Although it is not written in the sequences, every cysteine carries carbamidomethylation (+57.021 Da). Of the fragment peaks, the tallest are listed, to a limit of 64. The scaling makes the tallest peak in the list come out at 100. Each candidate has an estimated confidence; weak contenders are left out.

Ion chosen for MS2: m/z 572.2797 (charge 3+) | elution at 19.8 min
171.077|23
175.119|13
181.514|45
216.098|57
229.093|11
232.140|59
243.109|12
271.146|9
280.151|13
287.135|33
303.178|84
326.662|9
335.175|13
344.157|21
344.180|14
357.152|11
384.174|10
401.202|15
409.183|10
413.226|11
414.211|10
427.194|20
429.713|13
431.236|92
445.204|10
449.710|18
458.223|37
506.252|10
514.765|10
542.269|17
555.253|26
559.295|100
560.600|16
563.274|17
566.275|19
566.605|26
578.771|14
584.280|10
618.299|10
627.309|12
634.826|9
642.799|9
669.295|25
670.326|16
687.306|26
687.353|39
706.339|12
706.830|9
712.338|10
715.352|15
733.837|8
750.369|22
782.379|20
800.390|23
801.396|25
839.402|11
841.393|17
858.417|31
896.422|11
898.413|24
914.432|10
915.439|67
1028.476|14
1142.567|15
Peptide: SGAAGTQGGLGGNQQQAGR, probability 99%
Monoisotopic mass: 1713.8143 Da | Precursor mass error: +1.7 ppm | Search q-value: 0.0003 | Protein match: Uncharacterized protein (CHLRE_06g308100v5, A0A2K3DRF6) | Protein positions: 59-77 | Organism: Chlamydomonas reinhardtii
Assignments: y5 at 559.30, y4 at 431.24, y3 at 303.18, y9 at 915.44, y2 at 232.14, b3 at 216.10, y6 at 687.35, y9 2+ at 458.22, b4 at 287.14, y8 at 858.42, b7-H2O at 555.25, b9 at 687.31, parent-NH3 3+ at 566.61, b9-H2O at 669.30, y7 at 801.40, y9-NH3 at 898.41, b10 at 800.39, y16 2+ at 750.37, b5 at 344.16, b10-H2O at 782.38, b6-H2O at 427.19, parent-H2O 3+ at 566.28, y9-NH3 2+ at 449.71, y5-NH3 at 542.27, y12-NH3 2+ at 563.27, y8-NH3 at 841.39, y6-NH3 at 670.33, y12 at 1142.57, y7 2+ at 401.20, b13 at 1028.48, y6 2+ at 344.18, y1 at 175.12, y8 2+ at 429.71, y5 2+ at 280.15, y13-NH3 2+ at 627.31, internal NQ at 243.11, y15-NH3 2+ at 706.34, y4-H2O at 413.23, internal GGNQ at 357.15, b12-H2O at 896.42, internal GGN at 229.09, b11-H2O at 839.40, y4-NH3 at 414.21, y10-NH3 2+ at 506.25, y10 2+ at 514.77, b6 at 445.20, b12 at 914.43

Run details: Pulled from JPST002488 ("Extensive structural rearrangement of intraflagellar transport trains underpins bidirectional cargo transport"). The analysed material came from Chlamydomonas reinhardtii. Conditions of this sample: strain: CC-4422 (dhc1b-3, mt+); genotype: dhc1b-3 temperature-sensitive dynein-2 heavy chain mutant; material: cilia; treatment: 34 °C for 10 hours, in situ DSSO cross-linking; medium: Tris-acetate-phosphate (TAP); extract: DSSO cross-linked peptides, size exclusion chromatography fraction; fraction: SEC B12. Digestion enzyme: trypsin. The experiment used Orbitrap Eclipse as its mass spectrometer.